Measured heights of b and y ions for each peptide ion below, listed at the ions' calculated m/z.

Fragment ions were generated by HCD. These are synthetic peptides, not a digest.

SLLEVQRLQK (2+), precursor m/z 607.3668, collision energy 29
- 147.113 | 23 <y_1>,
- 201.123 | 73 <b_2>,
- 275.171 | 7 <y_2>,
- 314.207 | 27 <b_3>,
- 386.245 | 8 <y_6(2+)>,
- 388.255 | 6 <y_3>,
- 413.743 | 5 <b_7(2+)>,
- 443.250 | 24 <b_4>,
- 450.767 | 18 <y_7(2+)>,
- 507.309 | 100 <y_8(2+)>,
- 542.318 | 6 <b_5>,
- 544.357 | 18 <y_4>,
- 563.851 | 10 <y_9(2+)>,
- 672.415 | 42 <y_5>,
- 771.484 | 53 <y_6>,
- 826.478 | 11 <b_7>,
- 900.526 | 80 <y_7>,
- 939.562 | 16 <b_8>,
- 1013.610 | 60 <y_8>,
- 1067.621 | 25 <b_9>

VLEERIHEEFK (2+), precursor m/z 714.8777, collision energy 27
- 147.113 | 36 <y_1>,
- 213.160 | 13 <b_2>,
- 294.181 | 79 <y_2>,
- 342.202 | 4 <b_3>,
- 423.224 | 25 <y_3>,
- 439.248 | 13 <b_7(2+)>,
- 479.759 | 5 <y_7(2+)>,
- 503.769 | 14 <b_8(2+)>,
- 544.280 | 33 <y_8(2+)>,
- 552.266 | 23 <y_4>,
- 568.291 | 100 <b_9(2+)>,
- 608.801 | 44 <y_9(2+)>,
- 627.346 | 13 <b_5>,
- 641.825 | 76 <b_10(2+)>,
- 665.344 | 23 <y_10(2+)>,
- 689.325 | 14 <y_5>,
- 740.430 | 15 <b_6>,
- 802.409 | 7 <y_6>,
- 877.489 | 33 <b_7>,
- 958.510 | 7 <y_7>,
- 1006.532 | 35 <b_8>,
- 1087.553 | 7 <y_8>,
- 1135.574 | 72 <b_9>,
- 1216.596 | 15 <y_9>,
- 1282.643 | 23 <b_10>,
- 1329.680 | 4 <y_10>

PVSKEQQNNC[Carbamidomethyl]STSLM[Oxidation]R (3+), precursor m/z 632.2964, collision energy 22
- 175.119 | 3 <y_1>,
- 197.128 | 24 <b_2>,
- 284.160 | 3 <b_3>,
- 312.163 | 3 <y_5(2+)>,
- 322.154 | 5 <y_2>,
- 399.211 | 3 <b_7(2+)>,
- 412.255 | 3 <b_4>,
- 435.238 | 2 <y_3>,
- 435.694 | 8 <y_7(2+)>,
- 456.233 | 7 <b_8(2+)>,
- 492.716 | 8 <y_8(2+)>,
- 513.254 | 21 <b_9(2+)>,
- 522.270 | 16 <y_4>,
- 541.298 | 2 <b_5>,
- 549.737 | 7 <y_9(2+)>,
- 593.269 | 28 <b_10(2+)>,
- 613.766 | 12 <y_10(2+)>,
- 623.318 | 27 <y_5>,
- 636.786 | 15 <b_11(2+)>,
- 669.357 | 6 <b_6>,
- 677.796 | 3 <y_11(2+)>,
- 687.309 | 6 <b_12(2+)>,
- 710.350 | 40 <y_6>,
- 797.415 | 5 <b_7>,
- 806.364 | 4 <y_13(2+)>,
- 849.880 | 100 <y_14(2+)>,
- 860.885 | 3 <b_15(2+)>,
- 870.381 | 17 <y_7>,
- 899.415 | 19 <y_15(2+)>,
- 911.458 | 4 <b_8>,
- 984.424 | 9 <y_8>,
- 1025.501 | 3 <b_9>,
- 1098.467 | 3 <y_9>

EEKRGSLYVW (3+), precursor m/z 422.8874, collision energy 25
- 205.097 | 100 <y_1>,
- 259.092 | 4 <b_2>,
- 304.166 | 7 <y_2>,
- 400.717 | 5 <b_7(2+)>,
- 482.248 | 28 <b_8(2+)>,
- 531.783 | 37 <b_9(2+)>,
- 543.289 | 2 <b_4>,
- 569.306 | 2 <y_9(2+)>,
- 600.310 | 2 <b_5>,
- 687.342 | 3 <b_6>,
- 800.426 | 10 <b_7>,
- 963.489 | 26 <b_8>

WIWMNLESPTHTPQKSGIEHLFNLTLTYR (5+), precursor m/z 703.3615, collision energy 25
- 175.119 | 9 <y_1>,
- 276.661 | 3 <y_4(2+)>,
- 300.171 | 89 <b_2>,
- 338.182 | 7 <y_2>,
- 439.230 | 30 <y_3>,
- 486.250 | 21 <b_3>,
- 552.314 | 45 <y_4>,
- 617.290 | 9 <b_4>,
- 617.307 | 9 <b_15(3+)>,
- 639.354 | 16 <y_10(2+)>,
- 646.317 | 3 <b_16(3+)>,
- 653.362 | 65 <y_5>,
- 673.034 | 12 <y_17(3+)>,
- 703.875 | 100 <y_11(2+)>,
- 731.333 | 19 <b_5>,
- 752.403 | 9 <y_19(3+)>,
- 766.446 | 20 <y_6>,
- 786.085 | 9 <y_20(3+)>,
- 788.928 | 12 <y_13(2+)>,
- 818.436 | 48 <y_21(3+)>,
- 829.414 | 6 <b_21(3+)>,
- 832.444 | 23 <y_14(2+)>,
- 844.417 | 13 <b_6>,
- 847.447 | 89 <y_22(3+)>,
- 880.489 | 41 <y_7>,
- 890.461 | 57 <y_23(3+)>,
- 896.491 | 10 <y_15(2+)>,
- 928.156 | 24 <y_24(3+)>,
- 966.170 | 71 <y_25(3+)>,
- 973.460 | 4 <b_7>,
- 1009.047 | 26 <y_17(2+)>,
- 1027.557 | 43 <y_8>,
- 1059.571 | 7 <y_18(2+)>,
- 1140.641 | 11 <y_9>,
- 1270.666 | 3 <y_22(2+)>

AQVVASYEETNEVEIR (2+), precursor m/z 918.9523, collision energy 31
- 175.119 | 8 <y_1>,
- 200.103 | 100 <b_2>,
- 288.203 | 10 <y_2>,
- 299.171 | 89 <b_3>,
- 398.240 | 8 <b_4>,
- 759.400 | 11 <y_6>,
- 860.447 | 27 <y_7>,
- 989.490 | 16 <y_8>,
- 1118.532 | 40 <y_9>,
- 1281.596 | 39 <y_10>,
- 1368.628 | 72 <y_11>,
- 1439.665 | 51 <y_12>

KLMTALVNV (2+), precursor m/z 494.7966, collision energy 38
- 118.086 | 100 <y_1>,
- 232.129 | 71 <y_2>,
- 373.227 | 37 <b_3>,
- 545.312 | 91 <b_5>,
- 658.396 | 79 <b_6>,
- 757.464 | 18 <b_7>

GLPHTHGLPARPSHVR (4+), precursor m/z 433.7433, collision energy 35
- 171.113 | 15 <b_2>,
- 175.119 | 37 <y_1>,
- 251.149 | 5 <y_6(3+)>,
- 307.179 | 8 <y_8(3+)>,
- 322.169 | 9 <b_6(2+)>,
- 409.567 | 8 <y_11(3+)>,
- 411.738 | 8 <y_7(2+)>,
- 443.250 | 8 <y_12(3+)>,
- 460.265 | 100 <y_8(2+)>,
- 488.936 | 40 <y_13(3+)>,
- 516.807 | 11 <y_9(2+)>,
- 521.287 | 40 <y_14(3+)>,
- 545.317 | 51 <y_10(2+)>,
- 595.331 | 18 <y_5>,
- 613.847 | 65 <y_11(2+)>,
- 664.371 | 88 <y_12(2+)>,
- 732.900 | 11 <y_13(2+)>

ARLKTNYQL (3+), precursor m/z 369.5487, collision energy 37
- 132.102 | 100 <y_1>,
- 228.146 | 67 <b_2>,
- 341.230 | 48 <b_3>,
- 342.711 | 24 <b_6(2+)>,
- 469.325 | 37 <b_4>,
- 570.372 | 54 <b_5>,
- 684.415 | 58 <b_6>

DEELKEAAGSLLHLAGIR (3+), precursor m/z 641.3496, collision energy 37
- 175.119 | 26 <y_1>,
- 245.077 | 71 <b_2>,
- 288.203 | 3 <y_2>,
- 333.706 | 52 <y_6(2+)>,
- 345.224 | 19 <y_3>,
- 374.119 | 59 <b_3>,
- 390.248 | 7 <y_7(2+)>,
- 416.262 | 70 <y_4>,
- 446.790 | 5 <y_8(2+)>,
- 487.203 | 9 <b_4>,
- 490.306 | 4 <y_9(2+)>,
- 518.817 | 13 <y_10(2+)>,
- 529.346 | 95 <y_5>,
- 554.335 | 17 <y_11(2+)>,
- 589.854 | 16 <y_12(2+)>,
- 654.375 | 17 <y_13(2+)>,
- 666.405 | 100 <y_6>,
- 697.352 | 4 <b_13(2+)>,
- 718.423 | 23 <y_14(2+)>,
- 744.341 | 9 <b_6>,
- 774.965 | 3 <y_15(2+)>,
- 779.489 | 37 <y_7>,
- 815.378 | 5 <b_7>,
- 839.486 | 3 <y_16(2+)>,
- 886.415 | 3 <b_8>,
- 892.573 | 9 <y_8>,
- 943.437 | 3 <b_9>,
- 979.605 | 6 <y_9>,
- 1030.469 | 6 <b_10>,
- 1036.626 | 19 <y_10>,
- 1107.663 | 12 <y_11>,
- 1143.553 | 6 <b_11>,
- 1178.700 | 7 <y_12>,
- 1256.637 | 5 <b_12>,
- 1307.743 | 7 <y_13>

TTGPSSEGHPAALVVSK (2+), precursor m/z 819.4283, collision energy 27
- 147.113 | 7 <y_1>,
- 203.103 | 4 <b_2>,
- 234.145 | 32 <y_2>,
- 260.124 | 1 <b_3>,
- 333.213 | 26 <y_3>,
- 357.177 | 1 <b_4>,
- 432.282 | 13 <y_4>,
- 444.209 | 1 <b_5>,
- 531.241 | 2 <b_6>,
- 545.366 | 5 <y_5>,
- 547.249 | 2 <b_12(2+)>,
- 597.828 | 2 <y_12(2+)>,
- 603.791 | 9 <b_13(2+)>,
- 616.403 | 3 <y_6>,
- 641.344 | 1 <y_13(2+)>,
- 653.325 | 11 <b_14(2+)>,
- 660.284 | 3 <b_7>,
- 687.440 | 2 <y_7>,
- 689.870 | 32 <y_14(2+)>,
- 702.859 | 3 <b_15(2+)>,
- 717.305 | 2 <b_8>,
- 718.381 | 100 <y_15(2+)>,
- 746.376 | 2 <b_16(2+)>,
- 768.904 | 15 <y_16(2+)>,
- 784.493 | 47 <y_8>,
- 854.364 | 28 <b_9>,
- 921.552 | 8 <y_9>,
- 978.573 | 18 <y_10>,
- 1022.454 | 4 <b_11>,
- 1093.491 | 4 <b_12>,
- 1107.616 | 7 <y_11>,
- 1194.648 | 8 <y_12>,
- 1206.575 | 10 <b_13>,
- 1281.680 | 2 <y_13>,
- 1305.643 | 17 <b_14>,
- 1378.733 | 2 <y_14>,
- 1404.712 | 17 <b_15>,
- 1435.754 | 5 <y_15>,
- 1491.744 | 3 <b_16>

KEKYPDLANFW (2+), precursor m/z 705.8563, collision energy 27
- 205.097 | 66 <y_1>,
- 258.145 | 9 <b_2>,
- 352.166 | 100 <y_2>,
- 381.195 | 2 <b_6(2+)>,
- 386.240 | 18 <b_3>,
- 437.737 | 3 <b_7(2+)>,
- 466.208 | 11 <y_3>,
- 473.256 | 9 <b_8(2+)>,
- 530.277 | 42 <b_9(2+)>,
- 537.246 | 6 <y_4>,
- 549.303 | 55 <b_4>,
- 577.287 | 1 <y_9(2+)>,
- 603.811 | 85 <b_10(2+)>,
- 646.356 | 3 <b_5>,
- 650.330 | 5 <y_5>,
- 761.383 | 20 <b_6>,
- 862.409 | 38 <y_7>,
- 874.467 | 26 <b_7>,
- 945.504 | 50 <b_8>,
- 1025.473 | 12 <y_8>,
- 1059.547 | 80 <b_9>,
- 1153.568 | 12 <y_9>,
- 1206.615 | 47 <b_10>,
- 1282.610 | 13 <y_10>

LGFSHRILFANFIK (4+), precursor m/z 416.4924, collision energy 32
- 147.113 | 100 <y_1>,
- 171.113 | 8 <b_2>,
- 260.197 | 52 <y_2>,
- 261.158 | 7 <y_4(2+)>,
- 349.690 | 63 <b_6(2+)>,
- 406.232 | 96 <b_7(2+)>,
- 407.265 | 25 <y_3>,
- 462.774 | 65 <b_8(2+)>,
- 521.308 | 29 <y_4>,
- 536.309 | 40 <b_9(2+)>,
- 561.345 | 5 <y_9(2+)>,
- 571.827 | 13 <b_10(2+)>,
- 592.345 | 21 <y_5>,
- 628.849 | 8 <b_11(2+)>,
- 629.875 | 5 <y_10(2+)>,
- 673.391 | 39 <y_11(2+)>,
- 698.373 | 29 <b_6>,
- 739.414 | 13 <y_6>,
- 811.457 | 25 <b_7>,
- 852.498 | 6 <y_7>,
- 924.541 | 13 <b_8>

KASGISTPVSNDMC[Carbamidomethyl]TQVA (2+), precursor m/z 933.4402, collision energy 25
- 189.123 | 5 <y_2>,
- 200.139 | 7 <b_2>,
- 317.182 | 10 <y_3>,
- 418.230 | 8 <y_4>,
- 457.277 | 32 <b_5>,
- 544.309 | 21 <b_6>,
- 578.260 | 8 <y_5>,
- 579.293 | 17 <b_12(2+)>,
- 644.814 | 7 <b_13(2+)>,
- 645.357 | 100 <b_7>,
- 724.829 | 18 <b_14(2+)>,
- 775.353 | 15 <b_15(2+)>,
- 839.382 | 62 <b_16(2+)>,
- 841.478 | 49 <b_9>,
- 888.916 | 94 <b_17(2+)>,
- 928.510 | 13 <b_10>,
- 1025.403 | 6 <y_9>,
- 1042.553 | 11 <b_11>,
- 1157.580 | 11 <b_12>,
- 1221.524 | 24 <y_11>,
- 1288.620 | 20 <b_13>,
- 1448.651 | 12 <b_14>